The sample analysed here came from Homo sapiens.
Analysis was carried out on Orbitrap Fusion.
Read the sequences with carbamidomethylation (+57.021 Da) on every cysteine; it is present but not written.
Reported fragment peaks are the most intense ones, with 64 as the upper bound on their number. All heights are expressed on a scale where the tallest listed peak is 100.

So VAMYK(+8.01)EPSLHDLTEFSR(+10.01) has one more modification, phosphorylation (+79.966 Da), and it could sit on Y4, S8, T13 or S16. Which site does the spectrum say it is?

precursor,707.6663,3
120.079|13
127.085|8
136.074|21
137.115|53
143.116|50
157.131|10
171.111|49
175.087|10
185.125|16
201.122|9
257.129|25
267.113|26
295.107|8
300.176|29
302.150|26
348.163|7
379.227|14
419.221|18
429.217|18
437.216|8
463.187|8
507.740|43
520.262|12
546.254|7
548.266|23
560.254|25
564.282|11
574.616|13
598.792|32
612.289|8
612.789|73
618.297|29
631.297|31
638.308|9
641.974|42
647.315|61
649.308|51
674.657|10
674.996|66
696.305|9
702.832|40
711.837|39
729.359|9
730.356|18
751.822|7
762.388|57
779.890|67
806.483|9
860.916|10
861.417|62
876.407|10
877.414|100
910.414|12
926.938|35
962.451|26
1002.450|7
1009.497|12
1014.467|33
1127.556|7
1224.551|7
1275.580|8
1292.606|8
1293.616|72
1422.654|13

With the modification at S8, the peptide reads VAMYK(+8.01)EPS(+79.97)LHDLTEFSR(+10.01). y11++ at 696.305 and b6 at 730.356 will fit S8 but will not fit Y4. There is a fit between y5 at 649.308, y6 at 762.388 and y7 at 877.414 and S8, and none between y5 at 649.308, y6 at 762.388 and y7 at 877.414 and T13. The assignment to S8 agrees with y5 at 649.308, y6 at 762.388 and y7 at 877.414, while the assignment to S16 does not.

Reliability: confident, 99%
Fragment annotation: 877.414 y7, 1293.616 y11-H3PO4, 779.890 y13-H3PO4++, 674.996 precursor-H3PO4+++, 861.417 y14-H3PO4++, 647.315 y11-H3PO4++, 762.388 y6, 649.308 y5, 143.116 a2, 171.111 b2, 507.740 y8++, 711.837 y12-H3PO4++, 926.938 y15-H3PO4++, 1014.467 y8, 598.792 y10-H3PO4++, 631.297 y5-H2O, 300.176 YK(+8.01) internal, 267.113 MY-CO internal, 302.150 b3, 962.451 y16-H3PO4++, 560.254 MYK(+8.01)E internal, 548.266 y4, 136.074 Y immonium, 419.221 y3, 429.217 YK(+8.01)E internal, 730.356 b6, 185.125 y1, 120.079 F immonium, 1422.654 y12-H3PO4, 1009.497 b9-H3PO4, 910.414 y14++, 564.282 y9++, 876.407 b15-H3PO4++, 696.305 y11++, 295.107 MY internal, 751.822 y12-H2O++, 1002.450 y16-H2O++, 1127.556 y9